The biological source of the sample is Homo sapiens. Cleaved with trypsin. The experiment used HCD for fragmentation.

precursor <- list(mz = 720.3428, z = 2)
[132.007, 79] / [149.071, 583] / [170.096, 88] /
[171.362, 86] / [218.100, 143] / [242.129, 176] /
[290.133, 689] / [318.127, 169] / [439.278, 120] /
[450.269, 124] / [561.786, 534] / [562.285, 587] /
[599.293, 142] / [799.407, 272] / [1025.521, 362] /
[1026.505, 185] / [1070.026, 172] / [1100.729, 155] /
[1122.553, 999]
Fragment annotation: 599.293 [y4], 799.407 [y6], 1025.521 [y8], 1122.553 [y9], 561.786 [y9^2], 318.127 [b2], 290.133 [a2], 562.285 [y9^2 M+1]
Match: WMPPESIFYNR (highly likely)
Mass error: +0.5 ppm | Backbone bonds with an ion: 4 of 10 | Species: Homo sapiens | Neutral mass: 1438.671 Da